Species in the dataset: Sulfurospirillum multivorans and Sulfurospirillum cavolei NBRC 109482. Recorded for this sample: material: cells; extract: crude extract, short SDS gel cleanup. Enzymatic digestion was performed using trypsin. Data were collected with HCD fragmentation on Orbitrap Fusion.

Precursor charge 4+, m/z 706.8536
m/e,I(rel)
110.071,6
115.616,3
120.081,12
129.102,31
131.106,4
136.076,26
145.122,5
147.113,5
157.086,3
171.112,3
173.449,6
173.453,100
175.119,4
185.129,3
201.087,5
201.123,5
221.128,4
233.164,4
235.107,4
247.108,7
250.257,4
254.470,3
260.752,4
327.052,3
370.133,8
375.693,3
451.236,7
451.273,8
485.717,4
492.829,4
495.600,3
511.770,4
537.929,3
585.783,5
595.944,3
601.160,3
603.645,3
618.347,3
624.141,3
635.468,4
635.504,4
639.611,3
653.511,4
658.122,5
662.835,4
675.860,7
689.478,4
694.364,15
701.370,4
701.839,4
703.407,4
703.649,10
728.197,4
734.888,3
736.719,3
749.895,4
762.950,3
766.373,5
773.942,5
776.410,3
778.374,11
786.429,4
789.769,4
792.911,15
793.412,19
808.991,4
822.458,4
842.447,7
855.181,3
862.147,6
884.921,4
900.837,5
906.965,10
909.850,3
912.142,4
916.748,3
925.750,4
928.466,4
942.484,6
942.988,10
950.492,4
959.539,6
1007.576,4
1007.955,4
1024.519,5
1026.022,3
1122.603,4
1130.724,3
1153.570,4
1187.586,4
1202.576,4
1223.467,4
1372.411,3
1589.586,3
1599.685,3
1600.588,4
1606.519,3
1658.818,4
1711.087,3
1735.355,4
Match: SAKYDNVYAEVSFDIDGKKPGHVER [firm]
Elemental formula: C125H190N34O41
Monoisotopic mass: 2823.3828 Da
Explained intensity: 26%
Bonds covered: 12 of 24
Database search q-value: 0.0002
Species: Sulfurospirillum multivorans
Order not shown by the fragments: S1-V7, S12-F13, G17-K18, P20-E24
Peaks accounted for: 110.071 imm. H, 120.081 imm. F, 136.076 imm. Y, 175.119 y1, 618.347 y11++, 675.860 y12++, 694.364 y6, 778.374 b7, 792.911 y14++, 793.412 y14++ isotope, 822.458 y7, 842.447 y15++, 906.965 y16++, 942.484 y17++, 942.988 y17++ isotope, 1007.576 y9, 1122.603 y10, 1202.576 b22-H2O++